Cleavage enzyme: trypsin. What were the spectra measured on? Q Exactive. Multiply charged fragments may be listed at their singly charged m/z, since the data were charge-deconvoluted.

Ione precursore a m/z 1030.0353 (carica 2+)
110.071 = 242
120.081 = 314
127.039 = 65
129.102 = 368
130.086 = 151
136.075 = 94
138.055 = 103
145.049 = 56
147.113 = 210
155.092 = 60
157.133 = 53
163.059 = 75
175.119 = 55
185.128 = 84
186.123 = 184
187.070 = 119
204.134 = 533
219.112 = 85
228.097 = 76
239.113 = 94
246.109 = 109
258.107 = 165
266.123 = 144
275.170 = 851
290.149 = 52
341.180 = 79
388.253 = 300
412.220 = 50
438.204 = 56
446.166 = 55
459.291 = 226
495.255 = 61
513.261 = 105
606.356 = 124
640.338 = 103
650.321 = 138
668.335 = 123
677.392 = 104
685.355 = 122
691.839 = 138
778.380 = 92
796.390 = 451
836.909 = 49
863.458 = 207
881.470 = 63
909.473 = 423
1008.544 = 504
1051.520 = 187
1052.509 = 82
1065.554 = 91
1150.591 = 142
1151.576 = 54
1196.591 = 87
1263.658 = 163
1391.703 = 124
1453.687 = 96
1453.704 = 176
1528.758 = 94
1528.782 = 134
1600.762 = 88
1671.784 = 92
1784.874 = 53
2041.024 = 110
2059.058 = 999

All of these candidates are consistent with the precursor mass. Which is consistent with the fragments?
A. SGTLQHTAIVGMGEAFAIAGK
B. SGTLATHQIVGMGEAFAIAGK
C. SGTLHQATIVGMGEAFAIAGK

B. Matches (b and y ions) = 22 for A, 24 for B and 22 for C.

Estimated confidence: 99%
Interpreted peaks: y1 = 147.11; y2 = 204.13; y3 = 275.17; y4 = 388.25; y5 = 459.29; y6 = 606.36; y7 = 677.39; y9 = 863.46; y11 = 1051.52; y12 = 1150.59; y13 = 1263.66; y14 = 1391.70; y15 = 1528.78; b3 = 246.11; b7 = 668.34; b8 = 796.39; b9 = 909.47; b10 = 1008.54; b11 = 1065.55; b12 = 1196.59; b14 2+ = 691.84; b15 = 1453.70; b16 = 1600.76; b17 = 1671.78; b18 = 1784.87; y1-H2O = 129.10; y1-NH3 = 130.09; y2-H2O = 186.12; b3-H2O = 228.10; b4-H2O = 341.18; b5-H2O = 412.22; b6-H2O = 513.26; b7-H2O = 650.32; b8-H2O = 778.38; a7 = 640.34; precursor = 2059.06; internal LA-CO = 157.13; internal LA = 185.13; internal GE = 187.07; internal AF = 219.11; internal TH = 239.11; internal GEA = 258.11; internal HQ = 266.12; internal AFA = 290.15; internal ATHQ = 438.20; Imm-H = 110.07; Imm-F = 120.08